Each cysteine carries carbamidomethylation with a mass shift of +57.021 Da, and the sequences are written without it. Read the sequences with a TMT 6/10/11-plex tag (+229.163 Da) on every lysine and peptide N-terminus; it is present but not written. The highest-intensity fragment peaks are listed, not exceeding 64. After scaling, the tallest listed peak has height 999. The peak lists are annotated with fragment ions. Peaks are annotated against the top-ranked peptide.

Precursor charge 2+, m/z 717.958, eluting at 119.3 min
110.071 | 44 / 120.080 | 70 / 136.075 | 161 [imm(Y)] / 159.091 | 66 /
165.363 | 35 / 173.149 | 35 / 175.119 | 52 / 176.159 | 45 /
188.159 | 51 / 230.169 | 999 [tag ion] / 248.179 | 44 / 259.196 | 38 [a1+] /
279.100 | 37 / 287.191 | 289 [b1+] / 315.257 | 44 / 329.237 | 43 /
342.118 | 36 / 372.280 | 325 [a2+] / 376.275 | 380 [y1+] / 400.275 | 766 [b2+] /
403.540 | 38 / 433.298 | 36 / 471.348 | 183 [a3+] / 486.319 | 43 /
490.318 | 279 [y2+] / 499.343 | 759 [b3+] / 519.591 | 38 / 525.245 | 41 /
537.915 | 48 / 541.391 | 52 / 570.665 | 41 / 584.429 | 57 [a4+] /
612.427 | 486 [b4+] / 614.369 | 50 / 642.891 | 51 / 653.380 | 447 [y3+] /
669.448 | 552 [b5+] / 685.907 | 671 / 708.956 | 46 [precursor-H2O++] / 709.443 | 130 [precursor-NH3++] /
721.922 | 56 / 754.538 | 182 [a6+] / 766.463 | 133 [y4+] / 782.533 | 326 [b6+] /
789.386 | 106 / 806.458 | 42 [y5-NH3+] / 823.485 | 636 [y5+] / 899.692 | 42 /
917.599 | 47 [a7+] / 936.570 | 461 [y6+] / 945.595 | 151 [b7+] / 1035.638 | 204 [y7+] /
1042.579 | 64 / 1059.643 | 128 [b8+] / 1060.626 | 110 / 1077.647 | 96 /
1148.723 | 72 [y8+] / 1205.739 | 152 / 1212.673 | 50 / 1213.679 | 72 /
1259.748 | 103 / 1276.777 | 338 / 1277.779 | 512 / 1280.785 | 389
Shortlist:
1. GLVLGIYNK (0.99)
Modifications: only the fixed ones
Source protein: Cytosol aminopeptidase (LAP3, A0ABI7ZES9)
Residues: 35-43

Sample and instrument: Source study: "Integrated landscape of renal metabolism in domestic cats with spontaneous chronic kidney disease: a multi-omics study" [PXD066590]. The sample comes from Felis catus. Sample details: material: kidney cortex. Peptides were produced with trypsin as the protease. Instrument of acquisition: Orbitrap Fusion Lumos.